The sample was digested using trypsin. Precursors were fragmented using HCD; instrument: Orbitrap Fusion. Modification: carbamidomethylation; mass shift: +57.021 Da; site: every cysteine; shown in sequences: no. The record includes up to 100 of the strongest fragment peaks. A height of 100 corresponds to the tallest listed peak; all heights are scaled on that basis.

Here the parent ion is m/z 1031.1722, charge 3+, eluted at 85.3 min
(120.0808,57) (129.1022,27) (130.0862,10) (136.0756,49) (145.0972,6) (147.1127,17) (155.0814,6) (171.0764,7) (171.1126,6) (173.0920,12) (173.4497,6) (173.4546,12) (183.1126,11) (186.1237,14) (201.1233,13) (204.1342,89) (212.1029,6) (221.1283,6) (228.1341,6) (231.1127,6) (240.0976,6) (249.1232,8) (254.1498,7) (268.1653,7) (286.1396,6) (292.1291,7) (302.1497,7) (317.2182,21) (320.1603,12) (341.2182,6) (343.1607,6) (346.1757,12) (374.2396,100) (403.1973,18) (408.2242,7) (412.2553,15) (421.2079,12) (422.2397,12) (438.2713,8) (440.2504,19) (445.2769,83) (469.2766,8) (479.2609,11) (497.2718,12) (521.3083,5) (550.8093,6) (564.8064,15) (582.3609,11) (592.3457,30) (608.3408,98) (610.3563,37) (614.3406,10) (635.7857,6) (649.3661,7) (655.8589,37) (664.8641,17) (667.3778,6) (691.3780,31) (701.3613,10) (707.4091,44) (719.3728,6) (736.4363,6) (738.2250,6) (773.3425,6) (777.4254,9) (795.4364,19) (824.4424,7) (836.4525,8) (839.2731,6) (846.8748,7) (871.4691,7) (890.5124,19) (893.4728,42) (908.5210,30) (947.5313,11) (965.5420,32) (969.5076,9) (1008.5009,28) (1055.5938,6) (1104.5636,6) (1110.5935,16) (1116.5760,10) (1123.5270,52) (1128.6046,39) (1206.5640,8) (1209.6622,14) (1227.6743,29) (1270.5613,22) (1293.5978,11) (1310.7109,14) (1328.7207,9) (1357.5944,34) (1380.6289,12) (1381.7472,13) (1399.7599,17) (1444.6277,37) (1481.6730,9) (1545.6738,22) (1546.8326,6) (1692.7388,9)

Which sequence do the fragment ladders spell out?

The precursor, m/z 1031.1722 with charge state 3+, has neutral mass 3090.495 Da.

y series (read from the C-terminus; start 19.018, water plus a proton):
y1 147.1127: +128.0949 = K
y2 204.1342: +57.0215 = G
y3 317.2182: +113.0840 = L/I
y4 374.2396: +57.0214 = G
y5 445.2769: +71.0373 = A
y6 608.3408: +163.0639 = Y
y7 707.4091: +99.0683 = V
y8 836.4525: +129.0434 = E
y9 893.4728: +57.0203 = G
y10 1008.5009: +115.0281 = D
y11 1123.5270: +115.0261 = D
y12 1270.5613: +147.0343 = M(+15.99)
y13 1357.5944: +87.0331 = S
y14 1444.6277: +87.0333 = S
y15 1545.6738: +101.0461 = T
y16 1692.7388: +147.0650 = F
Last y -> MH+ (whole peptide): 1398.76 = an unread stretch

b series | from N-terminus | start H+ (1.007):
b2 173.0920: +172.0847 = a gap that could be A + T
b? 440.2504: +267.1584 = an unread stretch
b? 497.2718: +57.0214 = G
b? 610.3563: +113.0845 = L/I
b? 667.3778: +57.0215 = G
b? 795.4364: +128.0586 = Q
b? 908.5210: +113.0846 = L/I
b? 965.5420: +57.0210 = G
b? 1128.6046: +163.0626 = Y
b? 1227.6743: +99.0697 = V
b? 1328.7207: +101.0464 = T
b? 1399.7599: +71.0392 = A
b? 1546.8326: +147.0727 = F

So far the sequence reads (172.0847 Da)(267.1584 Da)GLGQLGYVTAFTSSM[+15.9949]DDGEVYAGLGK, with masses in place of the unread parts. Mass does not tell L from I, so L stands for either.

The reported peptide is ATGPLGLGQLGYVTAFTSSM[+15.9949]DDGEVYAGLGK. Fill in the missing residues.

172.0847: AT, 172.085 by calculation
267.1584: GPL, 267.158 by calculation
Its calculated mass is 3090.486 Da, and the precursor gives 3090.495.

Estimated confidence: 99%
Fragment matches: 120.0808 = F immonium | 129.1022 = y1-H2O | 130.0862 = y1-NH3 | 136.0756 = Y immonium | 145.0972 = a2 | 147.1127 = y1 | 155.0814 = b2-H2O | 171.1126 = int(LG) | 173.0920 = b2 | 183.1126 = int(VT-H2O) | 186.1237 = y2-H2O | 201.1233 = int(VT) | 204.1342 = y2 | 212.1029 = b3-H2O | 221.1283 = int(FT-CO) | 228.1341 = int(GLG) | 231.1127 = int(FT-H2O) | 249.1232 = int(FT) | 268.1653 = int(GPL) | 286.1396 = int(GEV) | 292.1291 = int(YAG) | 317.2182 = y3 | 320.1603 = int(GYV) | 341.2182 = int(LGLG) | 374.2396 = y4 | 412.2553 = a5 | 421.2079 = int(GYVT) | 422.2397 = b5-H2O | 438.2713 = int(PLGLG) | 440.2504 = b5 | 445.2769 = y5 | 469.2766 = a6 | 479.2609 = b6-H2O | 497.2718 = b6 | 582.3609 = a7 | 592.3457 = b7-H2O | 608.3408 = y6 | 610.3563 = b7 | 635.7857 = y12²⁺ | 649.3661 = b8-H2O | 667.3778 = b8 | 707.4091 = y7 | 773.3425 = y15²⁺ | 777.4254 = b9-H2O | 795.4364 = b9 | 836.4525 = y8 | 846.8748 = y16²⁺ | 890.5124 = b10-H2O | 893.4728 = y9 | 908.5210 = b10 | 947.5313 = b11-H2O | 965.5420 = b11 | 1008.5009 = y10 | 1110.5935 = b12-H2O | 1123.5270 = y11 | 1128.6046 = b12 | 1206.5640 = y12-CH4SO | 1209.6622 = b13-H2O | 1227.6743 = b13 | 1270.5613 = y12 | 1293.5978 = y13-CH4SO | 1310.7109 = b14-H2O | 1328.7207 = b14 | 1357.5944 = y13 | 1380.6289 = y14-CH4SO | 1381.7472 = b15-H2O | 1399.7599 = b15 | 1444.6277 = y14 | 1481.6730 = y15-CH4SO | 1545.6738 = y15 | 1546.8326 = b16 | 1692.7388 = y16